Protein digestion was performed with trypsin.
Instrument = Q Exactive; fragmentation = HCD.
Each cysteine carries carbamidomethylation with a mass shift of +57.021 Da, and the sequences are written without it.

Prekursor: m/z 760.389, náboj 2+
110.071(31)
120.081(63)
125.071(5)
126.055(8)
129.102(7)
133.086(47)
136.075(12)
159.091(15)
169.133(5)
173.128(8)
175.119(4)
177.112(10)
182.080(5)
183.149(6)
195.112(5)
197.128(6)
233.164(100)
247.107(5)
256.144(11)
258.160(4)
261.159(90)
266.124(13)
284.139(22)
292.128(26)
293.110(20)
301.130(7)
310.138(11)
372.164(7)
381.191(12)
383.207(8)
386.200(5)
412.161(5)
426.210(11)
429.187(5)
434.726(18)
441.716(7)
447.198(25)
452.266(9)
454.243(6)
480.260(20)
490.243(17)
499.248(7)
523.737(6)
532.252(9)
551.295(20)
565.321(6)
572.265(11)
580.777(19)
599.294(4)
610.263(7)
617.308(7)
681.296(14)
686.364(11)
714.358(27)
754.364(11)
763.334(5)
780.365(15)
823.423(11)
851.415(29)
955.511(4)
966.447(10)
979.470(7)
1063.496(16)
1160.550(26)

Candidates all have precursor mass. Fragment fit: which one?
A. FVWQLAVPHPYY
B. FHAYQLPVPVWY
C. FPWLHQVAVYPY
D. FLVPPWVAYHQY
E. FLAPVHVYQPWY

D
Matching b and y ions: 2 for A, 1 for B, 1 for C, 12 for D and 2 for E.

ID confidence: secure
Annotation:
y1+	182.080
y2+	310.138
y3+	447.198
y4+	610.263
y5+	681.296
y6+	780.365
y7+	966.447
y8+	1063.496
y8++	532.252
y9+	1160.550
y9++	580.777
b2+	261.159
y2-H2O+	292.128
y2-NH3+	293.110
y3-H2O+	429.187
y6-NH3+	763.334
y8-NH3++	523.737
y9-NH3++	572.265
a2+	233.164
internal VP-CO	169.133
internal PP	195.112
internal VP	197.128
internal PW-CO	256.144
internal HQ	266.124
internal PW	284.139
internal YH	301.130
internal AYH	372.164
internal PPW	381.191
internal PWV	383.207
internal PWVA	454.243
internal VPPW	480.260
internal PPWVA	551.295
internal PWVAY	617.308
internal PPWVAY	714.358
internal PWVAYH	754.364
imm H	110.071
imm F	120.081
imm Y	136.075
imm W	159.091